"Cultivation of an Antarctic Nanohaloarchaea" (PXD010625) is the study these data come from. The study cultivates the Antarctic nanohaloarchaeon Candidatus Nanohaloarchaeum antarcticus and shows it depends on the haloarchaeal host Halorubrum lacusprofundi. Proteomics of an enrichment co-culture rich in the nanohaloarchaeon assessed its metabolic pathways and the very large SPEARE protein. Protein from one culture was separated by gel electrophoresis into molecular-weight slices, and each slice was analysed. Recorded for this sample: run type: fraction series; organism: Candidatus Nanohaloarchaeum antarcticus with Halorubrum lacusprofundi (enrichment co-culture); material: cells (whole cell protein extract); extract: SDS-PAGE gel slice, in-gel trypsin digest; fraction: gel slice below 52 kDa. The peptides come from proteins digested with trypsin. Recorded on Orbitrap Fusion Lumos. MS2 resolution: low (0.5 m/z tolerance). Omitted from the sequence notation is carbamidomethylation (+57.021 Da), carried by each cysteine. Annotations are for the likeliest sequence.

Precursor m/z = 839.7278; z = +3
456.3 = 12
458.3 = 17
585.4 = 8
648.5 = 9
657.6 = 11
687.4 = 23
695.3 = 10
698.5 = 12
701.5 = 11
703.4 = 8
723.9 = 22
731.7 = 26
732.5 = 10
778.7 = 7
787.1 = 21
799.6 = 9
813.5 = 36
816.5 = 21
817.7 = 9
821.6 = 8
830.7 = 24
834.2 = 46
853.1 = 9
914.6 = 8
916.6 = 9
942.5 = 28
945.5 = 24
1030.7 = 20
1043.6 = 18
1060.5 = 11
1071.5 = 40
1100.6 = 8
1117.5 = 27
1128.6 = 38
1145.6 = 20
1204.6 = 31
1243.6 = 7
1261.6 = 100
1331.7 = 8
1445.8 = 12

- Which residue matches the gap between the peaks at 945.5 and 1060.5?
  Observed 115.0, residue mass 115.0, matched to aspartate (D).

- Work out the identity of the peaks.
    456.3 b4
  458.3 y4
  585.4 b5
  648.5 b12-H2O++
  657.6 b12++
  687.4 y7
  695.3 y14++
  698.5 b6
  723.9 y15++
  778.7 b15-NH3++
  787.1 b15++
  813.5 b7
  816.5 y8
  817.7 y8 M+1
  853.1 y17++
  942.5 b8
  945.5 y9
  1030.7 b20++
  1043.6 a9 or y10-NH3
  1060.5 y10
  1071.5 b9
  1117.5 y11
  1128.6 b10
  1204.6 y12
  1243.6 y13-H2O
  1261.6 y13

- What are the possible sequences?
  1) RLADELDEEGKGSGDEEGGDGIIR | confident

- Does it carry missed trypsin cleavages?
  2, after R1 and K11.

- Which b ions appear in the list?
  b4, b5, b6, b7, b8, b9, b10, b12, b15 and b20.